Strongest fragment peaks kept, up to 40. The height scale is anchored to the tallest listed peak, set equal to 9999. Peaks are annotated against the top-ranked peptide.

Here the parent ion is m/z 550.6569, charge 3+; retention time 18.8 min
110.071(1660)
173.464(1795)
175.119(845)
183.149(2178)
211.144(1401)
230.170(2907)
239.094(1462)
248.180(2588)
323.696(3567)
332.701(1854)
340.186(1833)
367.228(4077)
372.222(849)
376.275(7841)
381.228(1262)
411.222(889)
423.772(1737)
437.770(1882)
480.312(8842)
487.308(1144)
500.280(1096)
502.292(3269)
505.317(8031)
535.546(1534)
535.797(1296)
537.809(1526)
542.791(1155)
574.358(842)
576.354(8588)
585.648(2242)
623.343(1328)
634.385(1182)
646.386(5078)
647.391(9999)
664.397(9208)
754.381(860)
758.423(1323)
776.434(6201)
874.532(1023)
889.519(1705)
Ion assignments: 110.07 immonium H | 183.15 int IP-28 | 211.14 int IP | 230.17 intact tag | 323.70 b4-18(2+) | 332.70 b4(2+) | 340.19 int PLE | 367.23 b1 | 372.22 b5-18(2+) | 376.28 y1 | 381.23 b5(2+) | 411.22 int PLEA | 437.77 b6(2+) | 480.31 b2 | 487.31 y2-18 | 502.29 b7(2+) | 505.32 y2 | 537.81 b8(2+) | 576.35 y3 | 646.39 b4-18 | 647.39 y4 | 664.40 b4 | 758.42 y5-18 | 776.43 y5 | 874.53 b6 | 889.52 y6
Shortlist:
#1 (tmt)-HIPSPLEAAEK(tmt): 99%
PTMs: a TMT 6/10/11-plex tag on the N-terminus and a TMT 6/10/11-plex tag on K11
Calculated monoisotopic mass: 1648.9554 Da
Error: -4.0 ppm
Intensity explained: 83%
From protein: 116 kDa u5 small nuclear ribonucleoprotein component-like protein (CTHT_0054900, G0SBV2)
Species: Chaetomium thermophilum

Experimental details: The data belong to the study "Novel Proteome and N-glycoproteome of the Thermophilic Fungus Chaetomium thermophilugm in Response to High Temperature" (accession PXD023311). The specimen is from Thermochaetoides thermophila. The sample: strain: CGMCC 3.17990; material: mycelium; medium: CCM medium; time: 3 days growth; temperature: 30, 50 and 55 °C mixed in one TMT set; fraction: 1. Enzyme: trypsin. The instrument was Q Exactive Plus, and the fragmentation method was HCD.